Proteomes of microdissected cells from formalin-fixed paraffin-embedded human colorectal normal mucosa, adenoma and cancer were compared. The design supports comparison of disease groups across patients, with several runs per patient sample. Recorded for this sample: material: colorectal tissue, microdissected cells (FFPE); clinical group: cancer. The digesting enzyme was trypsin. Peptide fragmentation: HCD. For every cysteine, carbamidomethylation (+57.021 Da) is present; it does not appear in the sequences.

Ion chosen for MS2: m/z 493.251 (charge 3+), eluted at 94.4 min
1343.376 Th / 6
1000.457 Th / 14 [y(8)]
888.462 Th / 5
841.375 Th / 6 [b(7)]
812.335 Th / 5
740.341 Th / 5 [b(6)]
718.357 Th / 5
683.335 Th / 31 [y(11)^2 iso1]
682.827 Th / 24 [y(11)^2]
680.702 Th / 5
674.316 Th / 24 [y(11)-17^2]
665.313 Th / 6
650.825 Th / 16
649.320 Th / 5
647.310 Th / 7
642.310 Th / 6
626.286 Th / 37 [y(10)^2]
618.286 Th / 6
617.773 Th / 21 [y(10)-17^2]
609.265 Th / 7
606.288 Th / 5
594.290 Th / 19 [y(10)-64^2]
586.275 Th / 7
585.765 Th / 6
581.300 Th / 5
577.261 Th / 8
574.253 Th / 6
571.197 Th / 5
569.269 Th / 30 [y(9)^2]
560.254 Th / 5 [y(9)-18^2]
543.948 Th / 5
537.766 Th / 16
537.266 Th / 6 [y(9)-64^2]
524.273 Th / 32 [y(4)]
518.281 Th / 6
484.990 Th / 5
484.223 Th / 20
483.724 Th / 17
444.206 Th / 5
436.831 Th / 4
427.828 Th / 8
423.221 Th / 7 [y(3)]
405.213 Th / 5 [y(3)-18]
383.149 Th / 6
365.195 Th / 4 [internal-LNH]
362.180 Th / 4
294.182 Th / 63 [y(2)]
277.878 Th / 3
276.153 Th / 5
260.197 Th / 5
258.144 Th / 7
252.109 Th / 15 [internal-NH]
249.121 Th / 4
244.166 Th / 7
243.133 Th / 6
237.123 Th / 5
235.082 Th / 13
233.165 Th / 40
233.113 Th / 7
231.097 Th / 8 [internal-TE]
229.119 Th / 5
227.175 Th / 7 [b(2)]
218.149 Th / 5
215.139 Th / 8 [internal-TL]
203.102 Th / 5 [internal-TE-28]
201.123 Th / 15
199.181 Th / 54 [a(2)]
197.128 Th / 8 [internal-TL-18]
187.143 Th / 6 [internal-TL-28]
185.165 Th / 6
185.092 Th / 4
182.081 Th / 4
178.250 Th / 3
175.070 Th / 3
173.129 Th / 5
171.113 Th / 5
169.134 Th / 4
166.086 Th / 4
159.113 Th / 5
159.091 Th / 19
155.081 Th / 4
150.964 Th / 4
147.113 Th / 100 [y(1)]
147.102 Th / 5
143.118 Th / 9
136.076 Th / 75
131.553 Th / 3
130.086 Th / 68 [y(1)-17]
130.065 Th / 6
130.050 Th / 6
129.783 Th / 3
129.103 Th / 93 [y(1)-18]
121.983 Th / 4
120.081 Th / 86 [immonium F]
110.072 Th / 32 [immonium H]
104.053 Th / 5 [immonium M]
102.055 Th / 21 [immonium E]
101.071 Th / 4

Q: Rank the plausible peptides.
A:
1. ILNHDM(ox)TLTEFK | high

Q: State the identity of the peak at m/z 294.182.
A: m/z 294.182 is identified as y(2), representing the last 2 residues (FK), charge 1+.